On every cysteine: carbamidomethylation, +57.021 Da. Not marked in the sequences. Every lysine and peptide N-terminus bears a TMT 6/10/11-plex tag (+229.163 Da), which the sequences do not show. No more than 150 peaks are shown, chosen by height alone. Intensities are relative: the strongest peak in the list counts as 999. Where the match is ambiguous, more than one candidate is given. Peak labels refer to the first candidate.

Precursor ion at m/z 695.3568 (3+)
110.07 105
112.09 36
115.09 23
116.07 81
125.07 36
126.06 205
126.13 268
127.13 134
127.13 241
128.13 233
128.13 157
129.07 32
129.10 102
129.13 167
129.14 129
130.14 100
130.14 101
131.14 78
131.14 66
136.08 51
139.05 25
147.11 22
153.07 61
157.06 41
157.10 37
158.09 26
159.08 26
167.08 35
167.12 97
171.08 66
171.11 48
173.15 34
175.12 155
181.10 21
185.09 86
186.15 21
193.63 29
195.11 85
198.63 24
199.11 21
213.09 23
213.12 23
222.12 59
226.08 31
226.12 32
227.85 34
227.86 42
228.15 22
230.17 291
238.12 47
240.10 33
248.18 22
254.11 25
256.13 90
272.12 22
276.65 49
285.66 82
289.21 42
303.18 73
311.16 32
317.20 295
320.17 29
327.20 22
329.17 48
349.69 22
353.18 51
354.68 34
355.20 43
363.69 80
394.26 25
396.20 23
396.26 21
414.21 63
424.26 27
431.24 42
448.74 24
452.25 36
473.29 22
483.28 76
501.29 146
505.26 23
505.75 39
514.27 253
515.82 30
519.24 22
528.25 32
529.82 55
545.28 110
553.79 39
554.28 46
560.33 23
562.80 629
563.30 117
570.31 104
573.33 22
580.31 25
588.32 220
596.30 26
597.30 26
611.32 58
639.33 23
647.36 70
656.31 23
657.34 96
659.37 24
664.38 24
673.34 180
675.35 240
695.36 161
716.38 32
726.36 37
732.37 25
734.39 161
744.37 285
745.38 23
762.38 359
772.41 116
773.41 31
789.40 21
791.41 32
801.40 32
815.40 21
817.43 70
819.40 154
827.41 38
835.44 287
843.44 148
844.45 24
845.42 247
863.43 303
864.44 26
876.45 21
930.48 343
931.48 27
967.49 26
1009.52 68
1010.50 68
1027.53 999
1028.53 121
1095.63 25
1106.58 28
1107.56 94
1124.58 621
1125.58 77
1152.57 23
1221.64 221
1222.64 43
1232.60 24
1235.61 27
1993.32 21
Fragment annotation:
y(1) 175.12
y(2) 303.18
y(3) 431.24
y(4) 545.28
y(5) 673.34
y(6) 772.41
y(7) 843.44
y(8) 930.48
y(9) 1027.53
y(9)++ 514.27
y(10) 1124.58
y(10)++ 562.80
y(11) 1221.64
y(11)++ 611.32
b(1) 317.20
b(3) 501.29
b(4) 588.32
b(5) 675.35
b(6) 762.38
b(7) 863.43
y(1)-NH3 158.09
y(3)-NH3 414.21
y(4)-NH3 528.25
y(5)-NH3 656.31
y(9)-H2O 1009.52
y(9)-NH3 1010.50
y(9)-H2O++ 505.26
y(9)-NH3++ 505.75
y(10)-H2O 1106.58
y(10)-NH3 1107.56
y(10)-H2O++ 553.79
y(10)-NH3++ 554.28
b(3)-H2O 483.28
b(4)-H2O 570.31
b(5)-H2O 657.34
b(6)-H2O 744.37
b(7)-H2O 845.42
a(1) 289.21
a(3) 473.29
a(4) 560.33
a(5) 647.36
a(6) 734.39
a(7) 835.44
int(PS-CO) 157.10
int(SA) 159.08
int(PS-H2O) 167.08
int(PP-CO) 167.12
int(AV) 171.11
int(TP-H2O) 181.10
int(PS) 185.09
int(PP) 195.11
int(TP) 199.11
int(PSA-H2O) 238.12
int(PSS-H2O) 254.11
int(PSA) 256.13
int(PSS) 272.12
int(PPSA) 353.18
int(PSAV) 355.20
int(PPSAV) 452.25
int(PPSAVQ) 580.31
int(PSAVQN) 597.30
imm. R-NH3 112.09
intact tag 230.17
tag reporter 126.13
tag reporter 127.13
tag reporter 127.13
tag reporter 128.13
tag reporter 128.13
tag reporter 129.13
tag reporter 129.14
tag reporter 130.14
tag reporter 130.14
tag reporter 131.14
tag reporter 131.14
y(10)++ isotope 563.30
b(6)-H2O isotope 745.38
y(6) isotope 773.41
y(7) isotope 844.45
b(7) isotope 864.44
y(8) isotope 931.48
y(9) isotope 1028.53
y(10) isotope 1125.58
y(11) isotope 1222.64
Proposed sequence: SPSSSSTPPPSAVQNQQR - very high
PTMs: only the fixed ones
Molecular formula: C83[13C]4H143N26[15N]O32
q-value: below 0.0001
Measured neutral mass: 2083.049 Da
Order not shown by the fragments: P2-S3

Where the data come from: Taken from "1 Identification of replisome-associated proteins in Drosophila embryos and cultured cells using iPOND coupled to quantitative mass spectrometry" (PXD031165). The sample was taken from Drosophila melanogaster. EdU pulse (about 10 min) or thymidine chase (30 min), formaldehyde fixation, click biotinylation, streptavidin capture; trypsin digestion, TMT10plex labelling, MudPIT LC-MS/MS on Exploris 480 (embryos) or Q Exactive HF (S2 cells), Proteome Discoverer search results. Sample conditions: extract: iPOND streptavidin pull-down of EdU-labelled nascent chromatin; multiplexed conditions: EdU pulse and thymidine chase replicates. Digestion enzyme: trypsin. Dissociation method: HCD.